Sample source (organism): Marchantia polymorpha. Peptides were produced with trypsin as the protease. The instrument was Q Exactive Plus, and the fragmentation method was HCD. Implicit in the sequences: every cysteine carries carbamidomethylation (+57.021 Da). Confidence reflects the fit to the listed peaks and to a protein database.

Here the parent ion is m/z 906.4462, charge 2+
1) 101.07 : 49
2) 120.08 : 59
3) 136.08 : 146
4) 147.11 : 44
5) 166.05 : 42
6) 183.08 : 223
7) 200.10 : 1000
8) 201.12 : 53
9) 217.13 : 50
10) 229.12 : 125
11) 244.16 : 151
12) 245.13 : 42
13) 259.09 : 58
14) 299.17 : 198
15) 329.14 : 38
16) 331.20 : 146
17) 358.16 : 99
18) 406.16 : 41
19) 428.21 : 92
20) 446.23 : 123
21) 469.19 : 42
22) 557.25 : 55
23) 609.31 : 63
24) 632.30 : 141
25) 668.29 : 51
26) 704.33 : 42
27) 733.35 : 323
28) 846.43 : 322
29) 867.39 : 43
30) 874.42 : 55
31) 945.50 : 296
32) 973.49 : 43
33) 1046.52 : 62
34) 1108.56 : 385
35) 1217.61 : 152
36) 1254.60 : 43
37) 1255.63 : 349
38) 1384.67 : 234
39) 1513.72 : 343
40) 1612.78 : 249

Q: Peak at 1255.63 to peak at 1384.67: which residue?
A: Peak-to-peak difference 129.04; matches glutamate (E), residue mass 129.04.

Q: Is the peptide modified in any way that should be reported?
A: Modifications to report: none.

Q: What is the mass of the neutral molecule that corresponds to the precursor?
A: (m/z − 1.00728) × 2 = 1810.878 Da.

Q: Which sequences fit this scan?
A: AQVEEFYVITWDSPK, 99%

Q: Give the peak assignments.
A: Q immonium 101.07; F immonium 120.08; Y immonium 136.08; y1 147.11; b2-17 183.08; b2 200.10; VE-28 internal 201.12; VE internal 229.12; y2 244.16; EE internal 259.09; b3 299.17; y3 331.20; VEE internal 358.16; EEF internal 406.16; b4 428.21; y4 446.23; b5 557.25; y5 632.30; b6 704.33; y6 733.35; y7 846.43; b7 867.39; y8 945.50; y9 1108.56; y10 1255.63; y11 1384.67; y12 1513.72; y13 1612.78

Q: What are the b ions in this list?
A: b2, b3, b4, b5, b6 and b7.

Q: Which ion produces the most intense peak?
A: Peak at m/z 200.10, assigned b2: the first 2 residues (AQ), charge 1+.

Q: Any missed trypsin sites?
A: No site was missed.

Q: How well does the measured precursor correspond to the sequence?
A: Against the calculated m/z of 906.4462, the error is 0.0 ppm.